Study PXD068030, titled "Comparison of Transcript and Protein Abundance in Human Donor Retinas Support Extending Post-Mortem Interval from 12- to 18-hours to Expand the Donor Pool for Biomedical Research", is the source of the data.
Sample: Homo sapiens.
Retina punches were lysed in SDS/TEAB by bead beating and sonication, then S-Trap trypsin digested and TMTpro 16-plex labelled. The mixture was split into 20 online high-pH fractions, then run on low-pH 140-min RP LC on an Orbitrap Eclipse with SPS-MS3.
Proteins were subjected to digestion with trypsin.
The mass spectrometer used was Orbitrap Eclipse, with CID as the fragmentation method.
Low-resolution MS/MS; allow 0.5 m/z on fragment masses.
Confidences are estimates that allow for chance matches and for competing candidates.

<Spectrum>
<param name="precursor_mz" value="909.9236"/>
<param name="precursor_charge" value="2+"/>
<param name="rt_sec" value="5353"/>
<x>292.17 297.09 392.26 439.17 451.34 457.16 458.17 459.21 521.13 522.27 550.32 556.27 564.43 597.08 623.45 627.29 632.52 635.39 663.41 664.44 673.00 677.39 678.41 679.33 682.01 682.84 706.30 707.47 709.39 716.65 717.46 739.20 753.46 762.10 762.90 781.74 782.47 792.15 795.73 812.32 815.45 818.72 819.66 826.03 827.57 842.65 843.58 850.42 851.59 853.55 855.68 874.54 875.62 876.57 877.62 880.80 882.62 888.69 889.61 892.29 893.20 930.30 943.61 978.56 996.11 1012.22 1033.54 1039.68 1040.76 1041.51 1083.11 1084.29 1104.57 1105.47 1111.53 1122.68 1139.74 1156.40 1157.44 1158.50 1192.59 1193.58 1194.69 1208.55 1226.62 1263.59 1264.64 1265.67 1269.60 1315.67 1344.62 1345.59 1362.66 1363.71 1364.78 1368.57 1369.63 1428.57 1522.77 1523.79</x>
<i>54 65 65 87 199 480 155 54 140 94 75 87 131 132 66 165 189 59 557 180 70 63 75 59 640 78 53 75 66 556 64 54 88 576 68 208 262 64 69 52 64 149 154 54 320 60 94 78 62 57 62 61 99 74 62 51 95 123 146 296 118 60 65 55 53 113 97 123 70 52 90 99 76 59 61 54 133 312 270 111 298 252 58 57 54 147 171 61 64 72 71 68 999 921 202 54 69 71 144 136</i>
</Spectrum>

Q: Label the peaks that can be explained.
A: 297.09 -> y2 +MF | 457.16 -> y3 +C(cam) | 556.27 -> y4 +V | 627.29 -> y5 +A | 815.45 -> y7 +GM | 930.30 -> y8 +D | 1156.40 -> y10 +PE | 392.26 -> b1 +(tmtpro)-S | 663.41 -> b4 +LGT | 889.61 -> b6 +PE | 1192.59 -> b9 +DGM | 1263.59 -> b10 +A | 1362.66 -> b11 +V | 1522.77 -> b12 +C(cam) | 439.17 -> y3-H2O | 1344.62 -> b11-H2O | 635.39 -> a4 | 1033.54 -> a8 | 458.17 -> y3 13C | 664.44 -> b4 13C | 1157.44 -> y10 13C | 1193.58 -> b9 13C | 1345.59 -> b11-H2O 13C | 1363.71 -> b11 13C | 1523.79 -> b12 13C

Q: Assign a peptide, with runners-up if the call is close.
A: (tmtpro)-SLGTPEDGMAVC(cam)MF
Reliability: almost certain, 99%
Runners-up: none found